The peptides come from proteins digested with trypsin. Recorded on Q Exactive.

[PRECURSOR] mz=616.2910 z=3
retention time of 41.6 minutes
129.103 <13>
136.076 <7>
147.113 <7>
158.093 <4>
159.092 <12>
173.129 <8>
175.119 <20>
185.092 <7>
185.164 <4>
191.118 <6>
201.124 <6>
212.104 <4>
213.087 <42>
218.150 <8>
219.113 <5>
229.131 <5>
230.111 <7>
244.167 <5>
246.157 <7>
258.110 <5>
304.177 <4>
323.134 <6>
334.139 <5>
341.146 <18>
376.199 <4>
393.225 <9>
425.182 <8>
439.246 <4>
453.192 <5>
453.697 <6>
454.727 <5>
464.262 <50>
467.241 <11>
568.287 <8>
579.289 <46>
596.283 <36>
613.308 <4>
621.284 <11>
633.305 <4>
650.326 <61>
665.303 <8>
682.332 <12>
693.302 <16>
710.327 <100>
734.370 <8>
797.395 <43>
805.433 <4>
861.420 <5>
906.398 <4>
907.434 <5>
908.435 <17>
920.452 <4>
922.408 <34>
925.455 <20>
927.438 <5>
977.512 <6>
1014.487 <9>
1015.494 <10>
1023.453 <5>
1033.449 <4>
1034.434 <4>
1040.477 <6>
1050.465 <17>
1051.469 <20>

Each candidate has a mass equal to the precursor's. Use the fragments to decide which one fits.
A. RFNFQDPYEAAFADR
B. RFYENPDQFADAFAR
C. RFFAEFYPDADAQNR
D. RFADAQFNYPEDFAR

RFYENPDQFADAFAR, listed as B.

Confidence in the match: very strong
Identified fragments:
136.076  imm(Y)
158.093  y(1)-NH3
175.119  y(1)
185.092  internal-PD-CO
191.118  internal-FA-CO
212.104  internal-NP
213.087  internal-PD
219.113  internal-FA
229.131  y(2)-NH3
246.157  y(2)
258.110  internal-ADA
304.177  b(2)
323.134  internal-ENP-H2O
334.139  internal-FAD
341.146  internal-ENP
376.199  y(3)-NH3
393.225  y(3)
439.246  a(3)
453.192  b(7)-NH3^2
464.262  y(4)
467.241  b(3)
568.287  a(4)
579.289  y(5)
596.283  b(4)
633.305  y(6)-NH3
650.326  y(6)
682.332  a(5)
693.302  b(5)-NH3
710.327  b(5)
797.395  y(7)
908.435  y(8)-NH3
922.408  b(7)
925.455  y(8)
1023.453  y(9)-NH3
1040.477  y(9)
1050.465  b(8)
1051.469  b(8) isotope